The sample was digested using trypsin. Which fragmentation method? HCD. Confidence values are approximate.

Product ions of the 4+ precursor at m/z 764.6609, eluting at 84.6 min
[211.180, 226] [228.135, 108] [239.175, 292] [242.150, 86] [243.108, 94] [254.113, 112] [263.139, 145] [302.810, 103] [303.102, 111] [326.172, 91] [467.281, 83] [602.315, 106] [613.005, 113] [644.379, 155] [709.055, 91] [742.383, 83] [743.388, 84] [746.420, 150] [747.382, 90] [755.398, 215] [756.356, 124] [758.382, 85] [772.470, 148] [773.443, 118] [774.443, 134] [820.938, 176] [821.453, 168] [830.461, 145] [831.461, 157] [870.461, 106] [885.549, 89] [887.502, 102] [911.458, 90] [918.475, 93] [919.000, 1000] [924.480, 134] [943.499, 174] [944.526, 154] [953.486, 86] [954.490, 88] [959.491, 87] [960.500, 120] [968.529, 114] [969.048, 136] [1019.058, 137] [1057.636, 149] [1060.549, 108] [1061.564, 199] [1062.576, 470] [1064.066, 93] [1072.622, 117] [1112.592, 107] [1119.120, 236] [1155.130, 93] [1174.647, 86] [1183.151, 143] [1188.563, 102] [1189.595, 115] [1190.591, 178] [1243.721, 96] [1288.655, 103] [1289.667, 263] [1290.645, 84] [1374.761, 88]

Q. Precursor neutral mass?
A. M = (m/z − 1.00728) × 4 = 3054.614 Da.

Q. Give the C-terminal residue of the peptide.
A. Arginine, written R.

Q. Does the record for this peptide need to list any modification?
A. No reportable modification.

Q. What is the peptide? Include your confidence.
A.
1. TAIGSFNGALSTVPVHEMGTTVIKEVLQR 99%

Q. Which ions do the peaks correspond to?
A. 242.15 (internal AIG); 243.11 (internal NGA); 613.01 (y16+++); 644.38 (y5); 746.42 (y20+++); 772.47 (y6); 820.94 (y14++); 870.46 (y15++); 885.55 (y7); 918.48 (b27+++); 919.00 (y16++); 968.53 (y17++); 1019.06 (y18++); 1062.58 (y19++); 1119.12 (y20++); 1174.65 (y22-NH3++); 1183.15 (y22++); 1243.72 (y11); 1374.76 (y12)

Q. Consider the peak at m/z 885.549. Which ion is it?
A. m/z: 885.549 | Ion: y7 | Description: the last 7 residues (IKEVLQR), charge 1+

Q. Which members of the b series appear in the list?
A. b27.

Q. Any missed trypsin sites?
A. 1, after K24.

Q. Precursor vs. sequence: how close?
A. m/z (calc) = 764.6616; error = -0.9 ppm.